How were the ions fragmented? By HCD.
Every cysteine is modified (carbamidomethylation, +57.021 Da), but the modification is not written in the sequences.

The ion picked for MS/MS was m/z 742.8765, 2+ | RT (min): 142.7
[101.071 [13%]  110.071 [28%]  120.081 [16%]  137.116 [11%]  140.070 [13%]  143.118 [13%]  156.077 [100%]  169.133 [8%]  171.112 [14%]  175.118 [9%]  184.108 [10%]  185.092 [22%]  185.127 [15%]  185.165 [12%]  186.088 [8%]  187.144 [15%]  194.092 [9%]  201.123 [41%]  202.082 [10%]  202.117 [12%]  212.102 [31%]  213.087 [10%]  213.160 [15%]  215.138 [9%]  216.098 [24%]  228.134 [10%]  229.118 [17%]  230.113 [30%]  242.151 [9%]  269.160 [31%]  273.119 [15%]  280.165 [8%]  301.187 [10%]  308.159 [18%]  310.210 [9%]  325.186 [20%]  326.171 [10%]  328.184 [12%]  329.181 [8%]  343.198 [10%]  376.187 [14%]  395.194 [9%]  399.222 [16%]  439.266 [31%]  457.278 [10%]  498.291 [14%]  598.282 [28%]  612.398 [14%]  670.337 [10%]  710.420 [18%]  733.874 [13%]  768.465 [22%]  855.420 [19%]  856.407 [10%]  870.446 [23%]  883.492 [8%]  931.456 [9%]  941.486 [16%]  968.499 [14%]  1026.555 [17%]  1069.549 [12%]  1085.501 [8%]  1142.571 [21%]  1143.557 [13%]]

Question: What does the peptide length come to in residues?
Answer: 14 amino acid residues.

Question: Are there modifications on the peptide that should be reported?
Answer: No modifications to list.

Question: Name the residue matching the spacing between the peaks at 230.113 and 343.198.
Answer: Difference 113.085, in line with leucine or isoleucine (L/I) (residue mass 113.084).

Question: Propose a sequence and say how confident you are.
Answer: QTISNACGTIGLIH [99%]

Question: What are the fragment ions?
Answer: 156.077 is y1; 269.160 is y2; 439.266 is y4; 710.420 is y7; 870.446 is y8; 941.486 is y9; 1142.571 is y11; 230.113 is b2; 343.198 is b3; 670.337 is y13-NH3^2; 212.102 is b2-H2O; 213.087 is b2-NH3; 325.186 is b3-H2O; 326.171 is b3-NH3; 598.282 is b6-NH3; 1085.501 is b11-H2O; 101.071 is a1; 202.117 is a2; 733.874 is parent-H2O^2; 143.118 is int(IG-CO); 171.112 is int(IG); 186.088 is int(NA); 187.144 is int(TI-CO); 201.123 is int(IS); 202.082 is int(SN); 215.138 is int(TI); 273.119 is int(SNA); 329.181 is int(GTIG); 110.071 is imm H

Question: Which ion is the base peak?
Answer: Identity of m/z 156.077: y1 - the last residue (H), charge 1+.